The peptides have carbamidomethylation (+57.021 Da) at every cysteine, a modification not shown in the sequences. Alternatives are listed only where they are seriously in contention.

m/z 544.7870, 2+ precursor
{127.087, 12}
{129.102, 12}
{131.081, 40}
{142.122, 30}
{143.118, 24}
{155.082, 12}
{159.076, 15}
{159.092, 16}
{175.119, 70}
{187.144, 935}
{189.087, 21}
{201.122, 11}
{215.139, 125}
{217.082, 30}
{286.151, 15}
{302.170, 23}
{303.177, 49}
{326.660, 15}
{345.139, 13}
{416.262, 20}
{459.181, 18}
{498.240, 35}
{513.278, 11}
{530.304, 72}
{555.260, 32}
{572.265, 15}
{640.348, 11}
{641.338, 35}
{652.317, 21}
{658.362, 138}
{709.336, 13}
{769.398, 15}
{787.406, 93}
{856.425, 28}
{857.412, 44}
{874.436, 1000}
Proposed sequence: TISEQNIQR
P(correct): 0.99
Theoretical neutral mass: 1087.5622 Da
Error: -2.5 ppm
Share of listed intensity explained: 90%
Species: Homo sapiens
Neutral mass: 1087.559 Da
Order not fixed by the main ion series: T1-I2
Peak labels:
- y(7), 874.436
- a(2), 187.144
- y(5), 658.362
- b(2), 215.139
- y(6), 787.406
- y(4), 530.304
- y(1), 175.119
- y(2), 303.177
- y(7)-NH3, 857.412
- y(5)-NH3, 641.338
- int(SE), 217.082
- y(7)-H2O, 856.425
- b(3), 302.170
- int(SE-CO), 189.087
- y(3), 416.262
- int(SEQN), 459.181
- y(2)-NH3, 286.151
- y(6)-H2O, 769.398
- int(SEQ), 345.139
- int(IS), 201.122
- y(4)-NH3, 513.278

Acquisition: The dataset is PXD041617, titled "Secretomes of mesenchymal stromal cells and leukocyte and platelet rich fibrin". Biological source: Homo sapiens. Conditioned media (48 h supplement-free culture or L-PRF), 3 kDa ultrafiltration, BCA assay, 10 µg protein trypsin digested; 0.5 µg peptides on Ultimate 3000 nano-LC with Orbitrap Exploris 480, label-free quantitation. Experimental condition: material: L-PRF conditioned medium; extract: conditioned medium, 3 kDa ultrafiltration. Enzyme used for proteolysis: trypsin. The fragmentation method was HCD.